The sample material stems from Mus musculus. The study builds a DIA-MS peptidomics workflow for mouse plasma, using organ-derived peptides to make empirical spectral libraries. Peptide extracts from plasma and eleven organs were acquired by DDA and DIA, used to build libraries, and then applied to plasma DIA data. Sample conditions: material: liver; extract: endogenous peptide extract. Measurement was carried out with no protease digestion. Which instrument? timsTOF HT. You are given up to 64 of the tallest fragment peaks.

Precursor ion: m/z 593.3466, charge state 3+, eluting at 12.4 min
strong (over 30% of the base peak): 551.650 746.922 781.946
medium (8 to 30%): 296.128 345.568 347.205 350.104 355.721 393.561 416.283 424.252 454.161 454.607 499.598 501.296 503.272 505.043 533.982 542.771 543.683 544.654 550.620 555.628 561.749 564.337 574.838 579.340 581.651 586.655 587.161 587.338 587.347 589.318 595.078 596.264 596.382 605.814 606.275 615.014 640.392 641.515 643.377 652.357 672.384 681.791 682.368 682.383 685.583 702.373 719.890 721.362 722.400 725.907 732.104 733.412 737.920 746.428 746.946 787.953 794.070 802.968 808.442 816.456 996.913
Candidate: SKAKFAGRSFRNPLAK [highly likely]
Modified residues: none | Molecular formula: C80H132N26O20 | Theoretical neutral mass: 1777.0111 Da | Matched intensity: 23% | Bond coverage: 5 of 15 | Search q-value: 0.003 | Source protein: Alpha-enolase (Eno1, P17182) | Location: 419-434 | Protein's organism: Mus musculus | Neutral mass: 1777.018 Da
Assigned peaks:
y12^2: 682.383
y13^2: 746.428
y14^2: 781.946
y15^3: 564.337
b15^2: 816.456
y13-17^2: 737.920
b7-18: 672.384
prec-18^3: 587.338
internal AKF: 347.205